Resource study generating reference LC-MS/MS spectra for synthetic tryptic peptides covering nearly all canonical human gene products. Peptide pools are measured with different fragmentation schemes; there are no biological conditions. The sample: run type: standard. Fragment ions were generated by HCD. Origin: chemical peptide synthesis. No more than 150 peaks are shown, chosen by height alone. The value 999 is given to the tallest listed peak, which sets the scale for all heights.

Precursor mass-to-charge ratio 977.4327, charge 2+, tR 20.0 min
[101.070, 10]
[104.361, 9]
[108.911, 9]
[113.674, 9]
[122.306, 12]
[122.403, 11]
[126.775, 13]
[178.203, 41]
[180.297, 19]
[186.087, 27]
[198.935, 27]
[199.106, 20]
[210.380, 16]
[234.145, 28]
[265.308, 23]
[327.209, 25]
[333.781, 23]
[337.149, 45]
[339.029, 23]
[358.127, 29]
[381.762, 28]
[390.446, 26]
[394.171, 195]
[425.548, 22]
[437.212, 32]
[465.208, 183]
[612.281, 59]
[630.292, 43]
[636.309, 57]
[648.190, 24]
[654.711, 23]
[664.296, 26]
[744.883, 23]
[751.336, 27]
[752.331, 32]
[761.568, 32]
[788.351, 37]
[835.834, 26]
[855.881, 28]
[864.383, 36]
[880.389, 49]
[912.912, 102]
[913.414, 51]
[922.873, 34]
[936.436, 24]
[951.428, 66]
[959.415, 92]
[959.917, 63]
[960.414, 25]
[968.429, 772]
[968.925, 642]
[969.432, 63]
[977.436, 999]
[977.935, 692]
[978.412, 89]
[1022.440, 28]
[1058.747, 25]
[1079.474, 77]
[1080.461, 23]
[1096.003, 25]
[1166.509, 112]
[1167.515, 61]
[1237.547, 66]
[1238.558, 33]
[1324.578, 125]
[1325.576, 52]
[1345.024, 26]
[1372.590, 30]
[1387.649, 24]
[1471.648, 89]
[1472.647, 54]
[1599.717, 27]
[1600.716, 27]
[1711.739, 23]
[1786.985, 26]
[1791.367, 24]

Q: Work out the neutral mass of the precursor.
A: Applying (m/z − 1.00728) × 2 yields 1952.851 Da.

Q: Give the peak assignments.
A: 234.145 (y2 +SK), 636.309 (y5 +C(+57.02)NK), 751.336 (y6 +D), 880.389 (y7 +E), 951.428 (y8 +A), 1022.440 (y9 +A), 1079.474 (y10 +G), 1166.509 (y11 +S), 1237.547 (y12 +A), 1324.578 (y13 +S), 1471.648 (y14 +F), 1599.717 (y16 +GA), 864.383 (y17^2 +Q), 912.912 (y18^2 +P), 630.292 (b6), 788.351 (b8 +SA), 855.881 (y17-NH3^2), 337.149 (b3-H2O), 394.171 (b4-H2O), 465.208 (b5-H2O), 612.281 (b6-H2O), 199.106 (a2), 968.429 (precursor-H2O^2), 977.436 (precursor^2), 186.087 (int. QG), 101.070 (Imm-Q), 913.414 (y18^2 iso1), 968.925 (precursor-H2O^2 iso1), 969.432 (precursor-H2O^2 iso2), 977.935 (precursor^2 iso1), 1167.515 (y11 iso1), 1238.558 (y12 iso1), 1325.576 (y13 iso1), 1472.647 (y14 iso1), 1600.716 (y16 iso1)

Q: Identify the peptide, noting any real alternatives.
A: EPQGAFSASGAAEDC(+57.02)NKSK (confidence 99%)

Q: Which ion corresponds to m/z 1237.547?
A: m/z 1237.547 = y12; the last 12 residues (ASGAAEDCNKSK), charge 1+.

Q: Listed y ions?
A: y2, y5, y6, y7, y8, y9, y10, y11, y12, y13, y14, y16, y17 and y18.

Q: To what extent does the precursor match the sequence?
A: Computed m/z 977.4340, giving -1.3 ppm error.